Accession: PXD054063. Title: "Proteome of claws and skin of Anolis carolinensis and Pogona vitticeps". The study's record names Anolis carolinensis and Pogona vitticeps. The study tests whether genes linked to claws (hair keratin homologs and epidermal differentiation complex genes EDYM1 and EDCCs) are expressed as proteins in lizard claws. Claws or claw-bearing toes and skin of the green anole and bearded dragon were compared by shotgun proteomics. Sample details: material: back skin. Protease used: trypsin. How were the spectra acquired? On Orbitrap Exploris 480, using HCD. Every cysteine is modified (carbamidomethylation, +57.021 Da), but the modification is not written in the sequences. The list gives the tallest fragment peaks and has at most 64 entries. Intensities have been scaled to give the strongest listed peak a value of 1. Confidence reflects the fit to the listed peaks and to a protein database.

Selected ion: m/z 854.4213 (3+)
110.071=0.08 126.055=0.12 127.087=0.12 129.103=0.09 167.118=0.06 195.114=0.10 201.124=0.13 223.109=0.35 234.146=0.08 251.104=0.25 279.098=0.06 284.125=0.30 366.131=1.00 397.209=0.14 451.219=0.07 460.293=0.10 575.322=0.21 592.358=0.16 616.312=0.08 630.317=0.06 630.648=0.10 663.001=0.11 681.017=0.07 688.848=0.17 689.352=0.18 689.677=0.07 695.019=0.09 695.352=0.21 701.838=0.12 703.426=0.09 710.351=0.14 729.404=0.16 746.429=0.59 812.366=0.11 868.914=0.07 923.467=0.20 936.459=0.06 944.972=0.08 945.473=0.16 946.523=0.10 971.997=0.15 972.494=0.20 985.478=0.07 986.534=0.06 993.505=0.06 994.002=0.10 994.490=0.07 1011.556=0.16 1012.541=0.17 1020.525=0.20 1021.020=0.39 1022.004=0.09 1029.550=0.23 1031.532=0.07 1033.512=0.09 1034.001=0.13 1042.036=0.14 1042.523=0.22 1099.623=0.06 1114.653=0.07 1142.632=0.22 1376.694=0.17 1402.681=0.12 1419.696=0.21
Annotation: none made
Proposed peptide: no reliable match
Observed mass: 2560.242 Da